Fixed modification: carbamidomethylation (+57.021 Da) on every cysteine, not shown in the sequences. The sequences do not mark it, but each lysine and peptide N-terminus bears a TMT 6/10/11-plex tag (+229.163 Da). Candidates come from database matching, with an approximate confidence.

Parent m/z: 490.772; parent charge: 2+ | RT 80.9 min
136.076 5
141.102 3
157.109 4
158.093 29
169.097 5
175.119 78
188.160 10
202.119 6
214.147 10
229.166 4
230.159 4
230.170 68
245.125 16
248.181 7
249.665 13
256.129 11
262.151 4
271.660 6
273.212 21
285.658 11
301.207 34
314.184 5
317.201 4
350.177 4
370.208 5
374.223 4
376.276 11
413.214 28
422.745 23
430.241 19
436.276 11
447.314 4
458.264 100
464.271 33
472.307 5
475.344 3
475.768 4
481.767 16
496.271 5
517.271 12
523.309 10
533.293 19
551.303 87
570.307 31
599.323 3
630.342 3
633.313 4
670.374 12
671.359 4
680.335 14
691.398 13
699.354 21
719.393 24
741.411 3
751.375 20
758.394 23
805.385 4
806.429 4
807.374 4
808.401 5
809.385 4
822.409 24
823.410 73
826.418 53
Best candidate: AYSPASR
Chance of being right: 95%
Also possible: none
Elemental formula: C40[13C]4H70N11[15N]O13 | Monoisotopic mass: 979.5290 Da | Backbone bonds with an ion: 5 of 6 | From protein: E3 ubiquitin-protein ligase RNF213 (RNF213, Q63HN8) | Observed mass: 979.529 Da | Stretches of unproven order: P4-A5
Fragment ions: 175.119 = y1+ +R, 262.151 = y2+ +S, 430.241 = y4+ +PA, 517.271 = y5+ +S, 680.335 = y6+ +Y, 301.207 = b1+ +A, 464.271 = b2+ +Y, 551.303 = b3+ +S, 719.393 = b5+ +PA, 806.429 = b6+ +S, 157.109 = y1-H2O+, 158.093 = y1-NH3+, 245.125 = y2-NH3+, 413.214 = y4-NH3+, 533.293 = b3-H2O+, 630.342 = b4-H2O+, 273.212 = a1+, 436.276 = a2+, 523.309 = a3+, 691.398 = a5+, 481.767 = precursor-H2O++, 141.102 = internal PA-CO, 169.097 = internal PA, 256.129 = internal SPA, 136.076 = imm(Y), 230.170 = whole tag

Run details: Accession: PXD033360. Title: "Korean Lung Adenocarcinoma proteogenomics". Taxonomy: Homo sapiens. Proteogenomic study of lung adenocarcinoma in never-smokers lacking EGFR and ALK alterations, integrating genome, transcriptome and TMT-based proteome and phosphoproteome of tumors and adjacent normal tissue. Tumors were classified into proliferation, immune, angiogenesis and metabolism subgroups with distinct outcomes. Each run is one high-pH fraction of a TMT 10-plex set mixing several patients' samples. Sample details: material: lung tissue; clinical group: never-smoker lung adenocarcinoma without EGFR or ALK alteration; extract: tryptic peptides, high-pH reversed-phase fraction, global proteome; fraction: 11. Digestion was done with trypsin. Tandem mass spectra were obtained on Q Exactive by means of HCD fragmentation.